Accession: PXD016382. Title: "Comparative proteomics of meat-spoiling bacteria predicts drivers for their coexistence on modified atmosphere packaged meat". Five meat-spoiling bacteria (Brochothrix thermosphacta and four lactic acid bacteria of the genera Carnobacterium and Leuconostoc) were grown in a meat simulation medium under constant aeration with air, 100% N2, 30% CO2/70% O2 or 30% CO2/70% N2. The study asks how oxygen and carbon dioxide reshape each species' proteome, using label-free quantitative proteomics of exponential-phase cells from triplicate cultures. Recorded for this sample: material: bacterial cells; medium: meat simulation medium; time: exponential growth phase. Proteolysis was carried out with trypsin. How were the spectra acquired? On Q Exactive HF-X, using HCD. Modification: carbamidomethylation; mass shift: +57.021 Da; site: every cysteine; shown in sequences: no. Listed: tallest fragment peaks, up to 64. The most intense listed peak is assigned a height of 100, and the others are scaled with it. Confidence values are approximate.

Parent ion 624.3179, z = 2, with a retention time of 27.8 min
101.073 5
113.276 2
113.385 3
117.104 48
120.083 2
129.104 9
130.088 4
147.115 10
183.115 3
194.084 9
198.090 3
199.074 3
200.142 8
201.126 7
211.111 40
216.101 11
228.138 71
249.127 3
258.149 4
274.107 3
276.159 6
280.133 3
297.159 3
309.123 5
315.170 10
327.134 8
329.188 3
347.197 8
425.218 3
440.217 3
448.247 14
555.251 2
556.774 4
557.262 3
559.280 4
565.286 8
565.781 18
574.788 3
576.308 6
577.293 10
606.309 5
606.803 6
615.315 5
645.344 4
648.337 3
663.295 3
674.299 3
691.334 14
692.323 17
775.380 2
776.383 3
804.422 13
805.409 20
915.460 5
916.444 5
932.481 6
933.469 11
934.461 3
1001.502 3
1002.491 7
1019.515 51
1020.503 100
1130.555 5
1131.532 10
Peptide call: VQSQLDQ(deam)TAEK
Assignment confidence: high
Other candidates: VQSQ(deam)LDQTAEK [very low]
The doubt is over which residue is modified.
PTMs: deamidation on Q7; Formula: C51H86N14O22; Monoisotopic mass: 1246.6041 Da; Mass error: +13.7 ppm; Bond coverage: 10 of 10; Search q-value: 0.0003; Protein match: Glycerol dehydrogenase (RAK27_13715, A0AAW9K559); Species: Carnobacterium maltaromaticum
Peak identities, taking the likeliest candidate: y1+ (147.115), y2+ (276.159), y3+ (347.197), y4+ (448.247), y5+ (577.293), y6+ (692.323), y7+ (805.409), y8+ (933.469), y9+ (1020.503), y10++ (574.788), b2+ (228.138), b3+ (315.170), y1-H2O+ (129.104), y1-NH3+ (130.088), y2-H2O+ (258.149), y3-H2O+ (329.188), y5-H2O+ (559.280), y6-H2O+ (674.299), y8-H2O+ (915.460), y8-NH3+ (916.444), y9-H2O+ (1002.491), y10-H2O+ (1130.555), y10-NH3+ (1131.532), y10-H2O++ (565.781), b2-NH3+ (211.111), b3-H2O+ (297.159), b4-H2O+ (425.218), a2+ (200.142), prec-H2O++ (615.315), int QS-H2O (198.090), int QS (216.101), Q immonium (101.073)